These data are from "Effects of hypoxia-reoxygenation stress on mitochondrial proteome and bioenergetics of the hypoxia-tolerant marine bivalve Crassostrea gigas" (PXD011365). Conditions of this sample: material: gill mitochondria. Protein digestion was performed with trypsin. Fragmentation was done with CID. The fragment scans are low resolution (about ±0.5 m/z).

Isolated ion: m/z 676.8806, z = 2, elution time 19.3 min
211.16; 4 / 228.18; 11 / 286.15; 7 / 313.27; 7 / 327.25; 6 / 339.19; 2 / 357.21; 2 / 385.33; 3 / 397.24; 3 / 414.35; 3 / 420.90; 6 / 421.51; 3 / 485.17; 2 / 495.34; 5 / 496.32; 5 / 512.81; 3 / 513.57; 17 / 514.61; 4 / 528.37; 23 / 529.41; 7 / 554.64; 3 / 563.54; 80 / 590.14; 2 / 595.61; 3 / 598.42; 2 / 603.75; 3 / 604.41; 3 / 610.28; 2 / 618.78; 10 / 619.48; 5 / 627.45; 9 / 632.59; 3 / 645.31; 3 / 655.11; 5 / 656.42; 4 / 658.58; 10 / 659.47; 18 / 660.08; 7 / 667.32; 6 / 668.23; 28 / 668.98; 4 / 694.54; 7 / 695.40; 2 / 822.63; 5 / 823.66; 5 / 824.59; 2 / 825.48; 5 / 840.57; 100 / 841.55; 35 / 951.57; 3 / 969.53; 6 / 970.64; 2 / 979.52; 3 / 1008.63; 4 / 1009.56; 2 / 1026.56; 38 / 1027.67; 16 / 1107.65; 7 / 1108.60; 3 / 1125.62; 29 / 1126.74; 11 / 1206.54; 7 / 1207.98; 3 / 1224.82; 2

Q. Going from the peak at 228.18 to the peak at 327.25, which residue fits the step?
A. The residue matching the gap of 99.07 is valine (V), residue mass 99.07.

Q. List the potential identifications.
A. VQVGEPSKPANVK 0.99

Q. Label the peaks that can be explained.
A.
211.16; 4 [b2-NH3] / 228.18; 11 [b2] / 286.15; 7 [?] / 313.27; 7 [?] / 327.25; 6 [b3] / 339.19; 2 [?] / 357.21; 2 [?] / 385.33; 3 [?] / 397.24; 3 [?] / 414.35; 3 [y4-NH3] / 420.90; 6 [y8++] / 421.51; 3 [?] / 485.17; 2 [?] / 495.34; 5 [b5-H2O] / 496.32; 5 [?] / 512.81; 3 [?] / 513.57; 17 [?] / 514.61; 4 [?] / 528.37; 23 [y5] / 529.41; 7 [y5 13C] / 554.64; 3 [?] / 563.54; 80 [y11++] / 590.14; 2 [?] / 595.61; 3 [?] / 598.42; 2 [?] / 603.75; 3 [?] / 604.41; 3 [?] / 610.28; 2 [b6] / 618.78; 10 [?] / 619.48; 5 [?] / 627.45; 9 [y12++] / 632.59; 3 [?] / 645.31; 3 [?] / 655.11; 5 [?] / 656.42; 4 [y6] / 658.58; 10 [?] / 659.47; 18 [?] / 660.08; 7 [?] / 667.32; 6 [?] / 668.23; 28 [precursor-H2O++] / 668.98; 4 [?] / 694.54; 7 [?] / 695.40; 2 [?] / 822.63; 5 [y8-H2O] / 823.66; 5 [?] / 824.59; 2 [?] / 825.48; 5 [b8] / 840.57; 100 [y8] / 841.55; 35 [y8 13C] / 951.57; 3 [y9-H2O] / 969.53; 6 [y9] / 970.64; 2 [y9 13C] / 979.52; 3 [?] / 1008.63; 4 [y10-H2O] / 1009.56; 2 [?] / 1026.56; 38 [y10] / 1027.67; 16 [y10 13C] / 1107.65; 7 [?] / 1108.60; 3 [?] / 1125.62; 29 [y11] / 1126.74; 11 [y11 13C] / 1206.54; 7 [?] / 1207.98; 3 [?] / 1224.82; 2 [?]